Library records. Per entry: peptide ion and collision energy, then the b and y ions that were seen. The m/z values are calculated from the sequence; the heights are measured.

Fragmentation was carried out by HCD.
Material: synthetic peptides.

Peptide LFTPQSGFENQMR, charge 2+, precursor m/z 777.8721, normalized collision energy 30
175.119 (rel. int. 5) "y1";
261.160 (rel. int. 37) "b2";
306.159 (rel. int. 4) "y2";
362.207 (rel. int. 14) "b3";
434.218 (rel. int. 1) "y3";
459.260 (rel. int. 1) "b4";
548.261 (rel. int. 8) "y4";
548.746 (rel. int. 4) "y9^2";
597.272 (rel. int. 100) "y10^2";
647.796 (rel. int. 29) "y11^2";
677.304 (rel. int. 8) "y5";
824.372 (rel. int. 6) "y6";
881.393 (rel. int. 20) "y7";
968.425 (rel. int. 49) "y8";
1096.484 (rel. int. 13) "y9";
1193.537 (rel. int. 55) "y10";
1294.584 (rel. int. 10) "y11"

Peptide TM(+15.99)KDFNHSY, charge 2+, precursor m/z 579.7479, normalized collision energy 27
182.081 (rel. int. 13) "y1";
249.090 (rel. int. 48) "b2";
269.113 (rel. int. 33) "y2";
377.185 (rel. int. 7) "b3";
406.172 (rel. int. 17) "y3";
445.695 (rel. int. 44) "b7^2";
455.706 (rel. int. 25) "y7^2";
489.211 (rel. int. 68) "b8^2";
492.212 (rel. int. 13) "b4";
520.215 (rel. int. 17) "y4";
529.224 (rel. int. 30) "y8^2";
639.281 (rel. int. 5) "b5";
667.283 (rel. int. 17) "y5";
753.324 (rel. int. 12) "b6";
782.310 (rel. int. 44) "y6";
890.383 (rel. int. 19) "b7";
910.405 (rel. int. 100) "y7";
1057.441 (rel. int. 4) "y8"

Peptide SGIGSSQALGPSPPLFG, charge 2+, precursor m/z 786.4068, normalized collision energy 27
223.108 (rel. int. 45) "y2";
530.297 (rel. int. 100) "y5";
688.326 (rel. int. 22) "b8";
771.404 (rel. int. 43) "y8";
801.410 (rel. int. 23) "b9";
858.432 (rel. int. 11) "b10";
884.488 (rel. int. 10) "y9";
1042.516 (rel. int. 27) "b12";
1349.706 (rel. int. 16) "b15"

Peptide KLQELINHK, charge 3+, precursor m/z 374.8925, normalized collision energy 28
142.589 (rel. int. 1) "y2^2";
147.113 (rel. int. 11) "y1";
185.626 (rel. int. 2) "b3^2";
199.611 (rel. int. 3) "y3^2";
242.186 (rel. int. 12) "b2";
250.147 (rel. int. 3) "b4^2";
256.153 (rel. int. 12) "y4^2";
284.172 (rel. int. 45) "y2";
312.695 (rel. int. 10) "y5^2";
370.245 (rel. int. 25) "b3";
377.216 (rel. int. 2) "y6^2";
398.215 (rel. int. 100) "y3";
441.246 (rel. int. 4) "y7^2";
488.782 (rel. int. 3) "b8^2";
497.788 (rel. int. 15) "y8^2";
499.287 (rel. int. 58) "b4";
511.299 (rel. int. 85) "y4";
612.372 (rel. int. 25) "b5";
624.383 (rel. int. 17) "y5";
725.456 (rel. int. 1) "b6";
753.425 (rel. int. 12) "y6";
839.499 (rel. int. 1) "b7";
881.484 (rel. int. 2) "y7"

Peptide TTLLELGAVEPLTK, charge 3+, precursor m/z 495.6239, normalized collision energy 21
147.113 (rel. int. 1) "y1";
203.103 (rel. int. 38) "b2";
229.652 (rel. int. 20) "y4^2";
248.160 (rel. int. 7) "y2";
294.174 (rel. int. 4) "y5^2";
316.187 (rel. int. 9) "b3";
343.708 (rel. int. 54) "y6^2";
379.226 (rel. int. 16) "y7^2";
407.737 (rel. int. 27) "y8^2";
429.271 (rel. int. 14) "b4";
458.297 (rel. int. 82) "y4";
464.279 (rel. int. 16) "y9^2";
558.313 (rel. int. 78) "b5";
585.342 (rel. int. 6) "y11^2";
587.340 (rel. int. 100) "y5";
641.884 (rel. int. 19) "y12^2";
671.397 (rel. int. 15) "b6";
686.408 (rel. int. 88) "y6";
692.408 (rel. int. 13) "y13^2";
728.419 (rel. int. 58) "b7";
757.445 (rel. int. 24) "y7";
799.456 (rel. int. 71) "b8";
814.467 (rel. int. 64) "y8";
898.524 (rel. int. 11) "b9";
927.551 (rel. int. 8) "y9";
1027.567 (rel. int. 3) "b10";
1056.594 (rel. int. 5) "y10"

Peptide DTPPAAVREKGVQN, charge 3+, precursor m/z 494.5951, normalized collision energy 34
133.061 (rel. int. 36) "y1";
217.082 (rel. int. 33) "b2";
261.119 (rel. int. 12) "y2";
360.188 (rel. int. 1) "y3";
465.262 (rel. int. 1) "y8^2";
500.780 (rel. int. 4) "y9^2";
533.288 (rel. int. 2) "b10^2";
536.299 (rel. int. 10) "y10^2";
545.304 (rel. int. 3) "y5";
561.799 (rel. int. 1) "b11^2";
584.825 (rel. int. 100) "y11^2";
633.352 (rel. int. 84) "y12^2";
675.362 (rel. int. 1) "b13^2";
830.448 (rel. int. 1) "y7";
929.516 (rel. int. 1) "y8";
937.474 (rel. int. 1) "b9";
1000.553 (rel. int. 2) "y9";
1071.591 (rel. int. 3) "y10";
1168.643 (rel. int. 2) "y11"